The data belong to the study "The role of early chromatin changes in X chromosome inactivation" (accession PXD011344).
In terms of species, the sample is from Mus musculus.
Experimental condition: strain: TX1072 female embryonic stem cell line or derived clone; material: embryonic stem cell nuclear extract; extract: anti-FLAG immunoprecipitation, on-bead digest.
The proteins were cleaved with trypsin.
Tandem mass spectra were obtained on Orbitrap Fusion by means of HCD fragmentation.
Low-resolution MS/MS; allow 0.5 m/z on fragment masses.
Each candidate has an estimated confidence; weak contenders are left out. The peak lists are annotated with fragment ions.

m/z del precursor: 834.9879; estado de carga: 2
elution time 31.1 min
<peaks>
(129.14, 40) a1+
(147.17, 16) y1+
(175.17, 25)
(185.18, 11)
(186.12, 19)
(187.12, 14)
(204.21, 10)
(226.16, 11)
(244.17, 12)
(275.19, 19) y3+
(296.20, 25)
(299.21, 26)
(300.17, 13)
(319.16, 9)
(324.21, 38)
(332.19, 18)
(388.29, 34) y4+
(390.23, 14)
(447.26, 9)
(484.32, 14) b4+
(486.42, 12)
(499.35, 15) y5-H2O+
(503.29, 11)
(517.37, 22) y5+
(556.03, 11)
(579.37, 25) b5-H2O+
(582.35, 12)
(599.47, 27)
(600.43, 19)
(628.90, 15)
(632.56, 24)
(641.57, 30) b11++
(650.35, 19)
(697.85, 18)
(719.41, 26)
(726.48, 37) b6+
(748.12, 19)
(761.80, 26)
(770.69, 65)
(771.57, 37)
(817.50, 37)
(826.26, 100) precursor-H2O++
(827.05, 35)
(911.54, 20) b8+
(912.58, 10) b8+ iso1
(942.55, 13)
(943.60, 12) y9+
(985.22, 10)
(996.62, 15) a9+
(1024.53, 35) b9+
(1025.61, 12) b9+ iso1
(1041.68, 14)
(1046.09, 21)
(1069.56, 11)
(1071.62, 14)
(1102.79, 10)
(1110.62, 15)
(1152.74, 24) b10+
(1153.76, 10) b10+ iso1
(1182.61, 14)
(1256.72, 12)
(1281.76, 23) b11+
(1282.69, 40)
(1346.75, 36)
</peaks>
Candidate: RVVELEGQLKELGAK
Estimated confidence: 0.95
Other possibilities: -
Modifications: none; Molecular formula: C73H129N21O23; Calculated mass: 1667.9570 Da; Precursor mass error: +2.5 ppm; Share of listed intensity explained: 37%; Cleavages seen: 8 of 14; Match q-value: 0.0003; Protein match: Uveal autoantigen with coiled-coil domains and ankyrin repeats (Uaca, Q8CGB3); Protein positions: 613-627; Observed mass: 1667.961 Da; Residues the ladder does not order: R1-E4, L5-E6, G7-Q8, G13-A14